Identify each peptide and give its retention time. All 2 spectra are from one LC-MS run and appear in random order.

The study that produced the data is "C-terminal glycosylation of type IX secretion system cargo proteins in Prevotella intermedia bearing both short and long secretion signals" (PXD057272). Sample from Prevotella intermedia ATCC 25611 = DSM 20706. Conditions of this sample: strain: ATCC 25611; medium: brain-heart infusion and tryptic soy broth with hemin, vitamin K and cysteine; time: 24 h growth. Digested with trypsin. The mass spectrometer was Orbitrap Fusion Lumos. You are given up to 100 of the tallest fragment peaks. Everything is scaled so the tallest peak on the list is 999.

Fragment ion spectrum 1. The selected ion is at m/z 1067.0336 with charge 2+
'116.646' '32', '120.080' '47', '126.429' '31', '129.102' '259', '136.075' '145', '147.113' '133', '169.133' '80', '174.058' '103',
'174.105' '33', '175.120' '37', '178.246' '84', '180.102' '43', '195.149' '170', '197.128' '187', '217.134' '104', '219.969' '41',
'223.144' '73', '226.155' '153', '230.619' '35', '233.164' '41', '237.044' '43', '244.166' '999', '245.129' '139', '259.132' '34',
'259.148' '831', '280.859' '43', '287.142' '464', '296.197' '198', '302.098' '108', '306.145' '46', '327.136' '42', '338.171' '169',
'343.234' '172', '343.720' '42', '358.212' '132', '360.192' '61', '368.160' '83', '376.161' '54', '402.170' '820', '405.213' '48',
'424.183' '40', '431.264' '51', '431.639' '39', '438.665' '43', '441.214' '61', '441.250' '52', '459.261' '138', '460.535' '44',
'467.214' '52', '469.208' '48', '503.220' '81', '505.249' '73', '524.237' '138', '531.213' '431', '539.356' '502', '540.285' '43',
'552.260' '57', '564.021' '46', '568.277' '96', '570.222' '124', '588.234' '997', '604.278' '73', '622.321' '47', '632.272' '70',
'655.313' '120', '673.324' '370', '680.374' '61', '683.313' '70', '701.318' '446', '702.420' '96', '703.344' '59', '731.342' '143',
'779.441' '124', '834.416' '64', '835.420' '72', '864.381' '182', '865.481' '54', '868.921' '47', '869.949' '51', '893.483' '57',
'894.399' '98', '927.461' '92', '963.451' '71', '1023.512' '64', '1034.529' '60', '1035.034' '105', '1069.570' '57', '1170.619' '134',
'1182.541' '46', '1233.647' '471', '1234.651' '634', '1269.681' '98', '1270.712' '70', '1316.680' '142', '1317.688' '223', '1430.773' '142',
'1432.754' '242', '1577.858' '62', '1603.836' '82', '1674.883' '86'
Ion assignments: [(120.080, "imm. F"), (129.102, "y1-H2O"), (136.075, "imm. Y"), (147.113, "y1"), (169.133, "int(PV-CO)"), (174.058, "b1"), (197.128, "int(PV)"), (226.155, "y2-H2O"), (244.166, "y2"), (259.148, "a2"), (287.142, "b2"), (296.197, "int(PVV)"), (302.098, "int(DEG)"), (306.145, "int(TGF)"), (327.136, "int(YY)"), (343.234, "y3"), (360.192, "int(YPV)"), (368.160, "int(GFY)"), (402.170, "b3"), (405.213, "int(VTGF)"), (459.261, "int(YPVV)"), (469.208, "int(TGFY)"), (503.220, "a4"), (531.213, "b4"), (539.356, "y5"), (570.222, "b5-H2O"), (588.234, "b5"), (673.324, "a6"), (683.313, "b6-H2O"), (701.318, "b6"), (702.420, "y6"), (864.381, "b7"), (865.481, "y7"), (963.451, "b8"), (1069.570, "y9"), (1170.619, "y10"), (1269.681, "y11"), (1432.754, "y12")]
Match: (+42.01)-MLDEGIYVTGFYYPVVPK
Conf.: 90%
Eluted at 61.9 min

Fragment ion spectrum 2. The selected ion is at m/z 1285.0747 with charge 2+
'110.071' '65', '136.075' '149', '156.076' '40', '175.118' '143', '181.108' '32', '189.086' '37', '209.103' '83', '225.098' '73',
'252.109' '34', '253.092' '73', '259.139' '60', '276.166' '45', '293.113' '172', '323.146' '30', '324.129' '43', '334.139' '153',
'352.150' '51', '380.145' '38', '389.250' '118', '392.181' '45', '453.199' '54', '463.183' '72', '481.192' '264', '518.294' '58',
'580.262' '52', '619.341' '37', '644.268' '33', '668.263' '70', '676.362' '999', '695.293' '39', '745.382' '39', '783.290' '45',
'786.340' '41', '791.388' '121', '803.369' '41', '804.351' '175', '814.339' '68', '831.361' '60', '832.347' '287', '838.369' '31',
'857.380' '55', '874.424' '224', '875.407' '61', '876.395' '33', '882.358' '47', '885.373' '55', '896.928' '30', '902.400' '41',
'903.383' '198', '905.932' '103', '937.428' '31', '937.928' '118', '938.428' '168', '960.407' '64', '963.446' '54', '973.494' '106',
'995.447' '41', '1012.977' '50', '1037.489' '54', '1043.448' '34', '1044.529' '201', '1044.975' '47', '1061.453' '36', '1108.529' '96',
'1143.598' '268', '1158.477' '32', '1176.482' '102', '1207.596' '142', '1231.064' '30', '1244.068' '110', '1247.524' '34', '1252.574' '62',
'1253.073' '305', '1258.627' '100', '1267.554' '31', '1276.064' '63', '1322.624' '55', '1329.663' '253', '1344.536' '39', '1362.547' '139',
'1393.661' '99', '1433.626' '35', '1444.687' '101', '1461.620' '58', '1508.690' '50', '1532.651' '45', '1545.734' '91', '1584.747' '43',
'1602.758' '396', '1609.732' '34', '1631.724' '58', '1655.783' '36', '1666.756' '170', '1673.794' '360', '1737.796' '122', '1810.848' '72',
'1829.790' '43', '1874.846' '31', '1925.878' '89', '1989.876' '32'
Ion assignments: [(110.071, "imm. H"), (136.075, "imm. Y"), (175.118, "y1"), (259.139, "y2-NH3"), (276.166, "y2"), (380.145, "int(SYE)"), (389.250, "y3"), (392.181, "int(YEV)"), (518.294, "y4"), (619.341, "y5"), (676.362, "y6"), (791.388, "y7"), (874.424, "y8-CH4SO"), (875.407, "y17-H2O^2+"), (885.373, "b8-H2O"), (903.383, "b8"), (938.428, "y8"), (960.407, "b9"), (973.494, "y9-CH4SO"), (1037.489, "y9"), (1043.448, "b10-H2O"), (1044.529, "y10-CH4SO"), (1061.453, "b10"), (1108.529, "y10"), (1143.598, "y11-CH4SO"), (1158.477, "b11-H2O"), (1176.482, "b11"), (1207.596, "y11"), (1247.524, "b12"), (1253.073, "parent-CH4SO^2+"), (1258.627, "y12-CH4SO"), (1276.064, "parent-H2O^2+"), (1322.624, "y12"), (1329.663, "y13-CH4SO"), (1344.536, "b13-H2O"), (1362.547, "b13"), (1393.661, "y13"), (1433.626, "a14"), (1444.687, "y14-CH4SO"), (1461.620, "b14"), (1508.690, "y14"), (1532.651, "b15"), (1545.734, "y15-CH4SO"), (1602.758, "y16-CH4SO"), (1609.732, "y15"), (1631.724, "b16"), (1666.756, "y16"), (1829.790, "b18-CH4SO")]
Match: ASYEVN(+0.98)HTGTDADVAVM(+15.99)DGTELTR
Conf.: 95%
Eluted at 36.0 min